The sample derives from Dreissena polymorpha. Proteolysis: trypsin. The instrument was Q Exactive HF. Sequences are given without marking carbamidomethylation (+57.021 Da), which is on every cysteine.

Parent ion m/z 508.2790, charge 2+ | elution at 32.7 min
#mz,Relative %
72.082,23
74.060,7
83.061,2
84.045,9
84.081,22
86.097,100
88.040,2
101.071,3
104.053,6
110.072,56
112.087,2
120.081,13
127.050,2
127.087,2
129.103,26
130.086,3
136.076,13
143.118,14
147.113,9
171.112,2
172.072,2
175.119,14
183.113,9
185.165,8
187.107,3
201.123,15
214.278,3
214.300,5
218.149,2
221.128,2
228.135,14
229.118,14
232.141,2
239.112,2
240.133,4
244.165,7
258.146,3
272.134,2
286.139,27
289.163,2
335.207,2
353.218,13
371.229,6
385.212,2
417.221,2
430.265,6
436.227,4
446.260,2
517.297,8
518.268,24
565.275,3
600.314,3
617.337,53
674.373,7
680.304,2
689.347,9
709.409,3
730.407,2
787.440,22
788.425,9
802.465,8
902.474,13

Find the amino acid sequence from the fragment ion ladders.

With a charge of 2+, the precursor at m/z 508.2790 amounts to 1014.543 Da as a neutral molecule.

y series, read from the C-terminus, starting from water plus a proton (19.018):
y1 175.119: +156.101 = R
y2 289.163: +114.044 = N
y3 417.221: +128.058 = Q
y4 518.268: +101.047 = T
y5 617.337: +99.069 = V
y7 787.440: +170.103 = a gap (could be A + V, or G + L/I, in either order)
y8 902.474: +115.034 = D
How far from the last y ion to MH+? 113.08 = L/I

Starting from a proton (1.007), the b series reads from the N-terminus:
b2 229.118: +228.111 = a gap (could be D + L/I, or E + V, or M + P, in either order)
b3 286.139: +57.021 = G

The complement of y 617.337 lies 113.08 from b 286.139: L/I

The matched peptide reads LDGIVTQNR and has a calculated mass of 1014.546 Da. These steps cannot tell L from I.

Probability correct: 0.99
Fragment ions: [(72.082, "V immonium"), (74.060, "T immonium"), (84.045, "Q-NH3 immonium"), (86.097, "L/I immonium"), (88.040, "D immonium"), (101.071, "Q immonium"), (112.087, "R-NH3 immonium"), (143.118, "GI-CO internal"), (171.112, "GI internal"), (175.119, "y(1)"), (201.123, "a(2)"), (229.118, "b(2)"), (258.146, "a(3)"), (272.134, "y(2)-NH3"), (286.139, "b(3)"), (289.163, "y(2)"), (371.229, "GIVT internal"), (417.221, "y(3)"), (518.268, "y(4)"), (600.314, "y(5)-NH3"), (617.337, "y(5)"), (787.440, "y(7)"), (902.474, "y(8)")]